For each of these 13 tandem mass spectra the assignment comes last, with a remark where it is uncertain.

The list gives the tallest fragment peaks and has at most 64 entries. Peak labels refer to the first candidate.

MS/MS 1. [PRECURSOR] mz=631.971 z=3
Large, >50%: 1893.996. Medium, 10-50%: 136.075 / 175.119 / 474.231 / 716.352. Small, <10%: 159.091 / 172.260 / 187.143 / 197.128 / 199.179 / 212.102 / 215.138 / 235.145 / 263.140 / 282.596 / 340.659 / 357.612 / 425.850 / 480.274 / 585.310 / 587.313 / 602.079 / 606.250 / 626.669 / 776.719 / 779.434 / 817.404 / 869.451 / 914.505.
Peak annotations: 175.119 is y1, 474.231 is y4, 587.313 is y5, 716.352 is y6, 817.404 is y7, 263.140 is b2, 235.145 is a2, 136.075 is immonium Y, 159.091 is immonium W
Hits:
1. YVNGTWLDQTEIPSDR, probability 90%
Elemental formula: C83H124N22O29
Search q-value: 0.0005
Source protein: Endothelin-converting enzyme/putative endopeptidase (SAMN05444388_108136, A0A1M5RHI3)
Neutral mass: 1892.891 Da

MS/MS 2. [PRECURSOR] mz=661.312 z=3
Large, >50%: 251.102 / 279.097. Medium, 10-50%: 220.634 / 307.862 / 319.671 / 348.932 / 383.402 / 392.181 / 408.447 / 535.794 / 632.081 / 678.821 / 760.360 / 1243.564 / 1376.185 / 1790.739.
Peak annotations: 1243.564 is y11, 678.821 is y12(2+), 760.360 is y13(2+), 279.097 is b2, 392.181 is b3, 251.102 is a2
Hits:
1. DYLAYITGFDKSNM(+15.99)AEK, probability 90%
Elemental formula: C88H132N20O30S
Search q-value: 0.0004
Source protein: Peptidase family M28 (SAMN05444388_103440, A0A1M5LFZ9)
Neutral mass: 1980.914 Da

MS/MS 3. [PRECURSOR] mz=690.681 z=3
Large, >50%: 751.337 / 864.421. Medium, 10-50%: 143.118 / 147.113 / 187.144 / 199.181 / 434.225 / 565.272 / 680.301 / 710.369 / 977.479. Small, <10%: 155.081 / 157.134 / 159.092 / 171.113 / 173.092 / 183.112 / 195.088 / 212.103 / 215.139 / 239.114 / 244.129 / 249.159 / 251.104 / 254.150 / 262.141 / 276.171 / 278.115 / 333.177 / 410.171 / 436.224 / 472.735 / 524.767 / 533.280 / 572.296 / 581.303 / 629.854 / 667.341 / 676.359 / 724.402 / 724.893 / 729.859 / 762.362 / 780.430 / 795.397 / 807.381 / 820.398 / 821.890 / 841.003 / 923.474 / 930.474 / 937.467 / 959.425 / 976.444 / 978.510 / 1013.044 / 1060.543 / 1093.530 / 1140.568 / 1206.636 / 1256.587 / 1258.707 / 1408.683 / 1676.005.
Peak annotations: 565.272 is y4, 680.301 is y5, 751.337 is y6, 864.421 is y7, 1140.568 is y9, 212.103 is b2, 930.474 is b8, 1093.530 is b9, 410.171 is b4-NH3, 187.144 is TI-CO internal, 215.139 is TI internal, 244.129 is KD internal, 276.171 is FK internal
Hits:
1. NPNTIFKDYLIADENFR, probability 99%
Elemental formula: C94H140N24O29
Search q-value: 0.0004
Source protein: Amidohydrolase (SAMN05444388_10273, A0A1M5IFA1)
Neutral mass: 2069.021 Da

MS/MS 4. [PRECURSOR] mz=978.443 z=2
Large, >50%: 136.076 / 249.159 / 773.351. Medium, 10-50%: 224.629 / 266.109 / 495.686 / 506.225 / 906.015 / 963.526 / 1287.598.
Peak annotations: 773.351 is y6, 1287.598 is y11, 506.225 is b4, 249.159 is a2, 136.076 is immonium Y
Hits:
1. YINDYGTENISNYYAR, probability 60%
Neutral mass: 1954.871 Da

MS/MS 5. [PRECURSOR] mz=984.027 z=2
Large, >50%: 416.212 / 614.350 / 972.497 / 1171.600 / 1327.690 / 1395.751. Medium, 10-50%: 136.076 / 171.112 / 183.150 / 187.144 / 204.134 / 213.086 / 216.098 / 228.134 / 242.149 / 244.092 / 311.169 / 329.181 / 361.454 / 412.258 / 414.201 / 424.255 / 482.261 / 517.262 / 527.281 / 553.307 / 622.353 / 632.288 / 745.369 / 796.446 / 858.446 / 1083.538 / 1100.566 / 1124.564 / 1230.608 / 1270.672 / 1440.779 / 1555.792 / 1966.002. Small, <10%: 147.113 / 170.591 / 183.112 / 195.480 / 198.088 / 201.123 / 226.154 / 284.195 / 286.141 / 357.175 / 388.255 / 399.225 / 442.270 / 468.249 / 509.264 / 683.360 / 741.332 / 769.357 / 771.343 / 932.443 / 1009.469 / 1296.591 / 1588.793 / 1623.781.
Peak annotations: 147.113 is y1, 204.134 is y2, 416.212 is y4, 517.262 is y5, 632.288 is y6, 745.369 is y7, 858.446 is y8, 972.497 is y10, 1100.566 is y11, 1171.600 is y12, 1270.672 is y13, 1327.690 is y14, 1440.779 is y15, 1555.792 is y16, 171.112 is b2, 284.195 is b3, 412.258 is b4, 527.281 is b5, 796.446 is b8, 1083.538 is y11-NH3, 509.264 is b5-H2O, 622.353 is b6-H2O, 213.086 is PD internal, 216.098 is QD-CO internal, 228.134 is GVA internal, 242.149 is LQ internal, 244.092 is QD internal, 286.141 is DLG internal, 357.175 is LQD internal, 399.225 is GLID internal, 414.201 is GLQD internal
Hits:
1. IGLQDLGVAQGGLIDTPDGK, probability 99%
Elemental formula: C85H143N23O30
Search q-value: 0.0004
Source protein: Beta-xylosidase (SAMN05444388_11732, A0A1M5VFN8)
Neutral mass: 1966.039 Da

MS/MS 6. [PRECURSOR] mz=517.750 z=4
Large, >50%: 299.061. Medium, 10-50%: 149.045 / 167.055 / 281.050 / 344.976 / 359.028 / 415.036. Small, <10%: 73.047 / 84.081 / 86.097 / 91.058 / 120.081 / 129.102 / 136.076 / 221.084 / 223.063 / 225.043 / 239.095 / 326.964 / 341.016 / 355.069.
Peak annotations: 129.102 is y1-H2O, 84.081 is immonium K-NH3, 86.097 is immonium L/I, 120.081 is immonium F, 136.076 is immonium Y
Hits:
1. QFDSQIYPDKDHGIYGGK, probability 60%
Neutral mass: 2066.971 Da

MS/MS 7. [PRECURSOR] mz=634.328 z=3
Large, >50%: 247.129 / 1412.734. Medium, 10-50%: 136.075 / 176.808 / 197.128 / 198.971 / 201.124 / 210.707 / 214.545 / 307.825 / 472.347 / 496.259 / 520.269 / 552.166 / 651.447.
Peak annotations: 247.129 is y2, 520.269 is b4, 1412.734 is b12, 201.124 is a2, 197.128 is PV internal, 136.075 is immonium Y
Hits:
1. DLKYPSDHLPVFIEID, probability 60%
Neutral mass: 1899.962 Da

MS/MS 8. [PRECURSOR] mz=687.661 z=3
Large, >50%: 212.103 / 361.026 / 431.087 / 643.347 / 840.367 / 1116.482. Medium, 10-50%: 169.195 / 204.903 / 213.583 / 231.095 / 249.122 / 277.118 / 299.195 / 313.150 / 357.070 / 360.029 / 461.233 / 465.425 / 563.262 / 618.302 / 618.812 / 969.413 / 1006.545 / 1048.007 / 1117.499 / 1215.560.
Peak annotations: 563.262 is y5, 840.367 is y7, 969.413 is y8, 1116.482 is y9, 1215.560 is y10, 212.103 is b3-H2O
Hits:
1. ASAVTESSLVFENYTEDAK, probability 90%
Elemental formula: C89H137N21O35
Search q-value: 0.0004
Source protein: Serine aminopeptidase S33 domain-containing protein (SAMN05444388_101195, A0A1M5G022)
Neutral mass: 2059.961 Da

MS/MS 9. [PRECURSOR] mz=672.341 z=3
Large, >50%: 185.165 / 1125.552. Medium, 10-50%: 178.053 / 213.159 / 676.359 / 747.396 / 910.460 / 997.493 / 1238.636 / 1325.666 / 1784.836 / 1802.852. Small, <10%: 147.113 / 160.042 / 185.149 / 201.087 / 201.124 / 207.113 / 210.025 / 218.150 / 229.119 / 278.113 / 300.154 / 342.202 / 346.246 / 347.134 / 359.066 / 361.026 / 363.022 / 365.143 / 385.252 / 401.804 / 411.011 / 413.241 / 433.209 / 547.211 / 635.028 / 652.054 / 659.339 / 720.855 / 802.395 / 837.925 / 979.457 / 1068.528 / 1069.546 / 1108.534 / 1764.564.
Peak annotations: 147.113 is y1, 218.150 is y2, 346.246 is y3, 676.359 is y6, 747.396 is y7, 910.460 is y8, 997.493 is y9, 1068.528 is y10, 1125.552 is y11, 1238.636 is y12, 1325.666 is y13, 1802.852 is y17, 213.159 is b2, 342.202 is b3, 413.241 is b4, 201.124 is y2-NH3, 659.339 is y6-NH3, 1108.534 is y11-NH3, 1784.836 is y17-H2O, 185.165 is a2, 201.087 is EA internal, 229.119 is VE internal, 278.113 is YN internal, 300.154 is VEA internal, 347.134 is YNS-H2O internal, 365.143 is YNS internal
Hits:
1. IVEAYNSIGASYANTDKAK, probability 65%
2. VIEAYNSIGASYANTDKAK, probability 25%
Another sequence also explains some of the peaks.
Neutral mass: 2014.001 Da

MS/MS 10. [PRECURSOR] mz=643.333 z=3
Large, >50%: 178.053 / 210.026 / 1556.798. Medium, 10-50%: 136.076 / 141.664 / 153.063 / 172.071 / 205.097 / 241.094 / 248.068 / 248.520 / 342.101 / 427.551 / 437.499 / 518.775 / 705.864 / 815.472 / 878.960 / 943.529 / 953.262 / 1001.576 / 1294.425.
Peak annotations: 815.472 is y8, 943.529 is y9, 1556.798 is y14, 878.960 is y16(2+), 172.071 is b2, 705.864 is y13-NH3(2+), 241.094 is b3-H2O
Hits:
1. NGSIEQVEQQSTLGKGPR, probability 60%
Neutral mass: 1926.977 Da

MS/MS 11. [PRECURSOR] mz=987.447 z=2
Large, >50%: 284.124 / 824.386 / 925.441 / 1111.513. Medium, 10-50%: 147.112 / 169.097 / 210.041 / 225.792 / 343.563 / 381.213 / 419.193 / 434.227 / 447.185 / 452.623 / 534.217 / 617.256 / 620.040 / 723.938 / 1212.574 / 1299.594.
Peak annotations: 147.112 is y1, 381.213 is y3, 824.386 is y7, 925.441 is y8, 1111.513 is y9, 1299.594 is y11, 169.097 is PA internal, 284.124 is DPA internal, 447.185 is PADY internal, 534.217 is PADYS internal
Hits:
1. IDPADYSTWTSNQNFSK, probability 90%
Elemental formula: C87H124N22O31
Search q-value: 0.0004
Source protein: Carboxyl-terminal processing protease (SAMN05444388_101511, A0A1M5GQG6)
Neutral mass: 1972.879 Da

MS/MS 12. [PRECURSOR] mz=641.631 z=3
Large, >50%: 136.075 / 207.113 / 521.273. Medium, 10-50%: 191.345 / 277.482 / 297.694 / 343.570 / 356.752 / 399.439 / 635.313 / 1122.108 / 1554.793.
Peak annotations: 521.273 is y4, 635.313 is y5, 207.113 is a2, 136.075 is immonium Y
Hits:
1. AYDDFAYLESINPNYK, probability 60%
Neutral mass: 1921.871 Da

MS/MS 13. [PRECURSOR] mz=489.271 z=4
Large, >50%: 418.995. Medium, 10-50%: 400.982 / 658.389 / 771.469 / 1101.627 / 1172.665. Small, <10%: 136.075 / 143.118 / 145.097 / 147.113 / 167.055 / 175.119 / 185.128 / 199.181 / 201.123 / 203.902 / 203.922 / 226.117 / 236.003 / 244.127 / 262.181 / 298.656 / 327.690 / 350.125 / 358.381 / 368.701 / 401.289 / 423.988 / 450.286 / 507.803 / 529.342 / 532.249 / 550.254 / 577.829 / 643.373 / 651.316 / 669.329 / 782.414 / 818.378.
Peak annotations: 175.119 is y1, 401.289 is y3, 529.342 is y4, 658.389 is y5, 771.469 is y6, 450.286 is y7(2+), 507.803 is y8(2+), 1101.627 is y9, 1172.665 is y10, 643.373 is y11(2+), 669.329 is b5, 782.414 is b6, 577.829 is y10-H2O(2+), 651.316 is b5-H2O, 136.075 is immonium Y
Hits:
1. FKEYTLASDKLEQLLR, probability 99%
Elemental formula: C89H144N22O27
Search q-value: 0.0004
Source protein: Protein involved in gliding motility SprE (SAMN05444388_101895, A0A1M5HKA0)
Neutral mass: 1953.055 Da

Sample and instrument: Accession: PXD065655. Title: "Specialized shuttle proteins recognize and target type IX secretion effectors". In terms of species, the sample is from Flavobacterium johnsoniae. Proteins were cut into peptides with trypsin. Mass spectrometer used: Q Exactive Plus. Multiply charged fragments may be listed at their singly charged m/z, since the data were charge-deconvoluted.